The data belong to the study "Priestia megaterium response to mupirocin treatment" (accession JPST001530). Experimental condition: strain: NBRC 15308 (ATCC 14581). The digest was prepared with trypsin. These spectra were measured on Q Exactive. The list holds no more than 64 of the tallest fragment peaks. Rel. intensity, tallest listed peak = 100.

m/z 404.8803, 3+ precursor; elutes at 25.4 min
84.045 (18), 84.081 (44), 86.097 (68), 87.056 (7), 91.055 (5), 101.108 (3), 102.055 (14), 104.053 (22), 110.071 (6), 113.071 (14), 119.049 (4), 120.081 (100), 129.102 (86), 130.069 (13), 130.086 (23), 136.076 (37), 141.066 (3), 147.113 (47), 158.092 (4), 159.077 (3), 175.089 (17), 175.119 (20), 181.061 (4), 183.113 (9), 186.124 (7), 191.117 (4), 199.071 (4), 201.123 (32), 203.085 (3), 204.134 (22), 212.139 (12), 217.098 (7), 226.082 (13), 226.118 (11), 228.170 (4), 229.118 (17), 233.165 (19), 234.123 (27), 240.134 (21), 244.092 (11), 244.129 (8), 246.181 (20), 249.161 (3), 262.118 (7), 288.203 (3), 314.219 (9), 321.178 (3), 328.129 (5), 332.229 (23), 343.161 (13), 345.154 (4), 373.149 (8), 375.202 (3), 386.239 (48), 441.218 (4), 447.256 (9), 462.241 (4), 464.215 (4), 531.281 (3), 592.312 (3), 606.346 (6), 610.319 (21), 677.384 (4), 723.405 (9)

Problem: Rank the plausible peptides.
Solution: {"VENFIYDKGK": "confident"}

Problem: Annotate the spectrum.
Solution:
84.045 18 imm E-H2O
84.081 44 imm K-NH3
86.097 68 imm L/I
87.056 7 imm N
91.055 5 unassigned
101.108 3 imm K
102.055 14 imm E
104.053 22 unassigned
110.071 6 unassigned
113.071 14 unassigned
119.049 4 unassigned
120.081 100 imm F
129.102 86 y1-H2O
130.069 13 unassigned
130.086 23 y1-NH3
136.076 37 imm Y
141.066 3 unassigned
147.113 47 y1
158.092 4 unassigned
159.077 3 unassigned
175.089 17 unassigned
175.119 20 unassigned
181.061 4 unassigned
183.113 9 unassigned
186.124 7 y2-H2O
191.117 4 unassigned
199.071 4 unassigned
201.123 32 a2
203.085 3 unassigned
204.134 22 y2
212.139 12 unassigned
217.098 7 unassigned
226.082 13 internal EN-H2O
226.118 11 unassigned
228.170 4 unassigned
229.118 17 b2
233.165 19 unassigned
234.123 27 internal NF-CO
240.134 21 unassigned
244.092 11 internal EN
244.129 8 internal DK
246.181 20 unassigned
249.161 3 unassigned
262.118 7 internal NF
288.203 3 unassigned
314.219 9 y3-H2O
321.178 3 unassigned
328.129 5 unassigned
332.229 23 y3
343.161 13 b3
345.154 4 unassigned
373.149 8 unassigned
375.202 3 internal NFI
386.239 48 unassigned
441.218 4 unassigned
447.256 9 y4
462.241 4 unassigned
464.215 4 internal YDKG
531.281 3 unassigned
592.312 3 y5-H2O
606.346 6 unassigned
610.319 21 y5
677.384 4 unassigned
723.405 9 y6

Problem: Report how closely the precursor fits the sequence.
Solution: The expected m/z is 404.8802, making the error +0.4 ppm.

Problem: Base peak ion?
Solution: What appears at m/z 120.081 is imm F, namely the immonium ion of phenylalanine.

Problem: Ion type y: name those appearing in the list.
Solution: y1, y2, y3, y4, y5 and y6.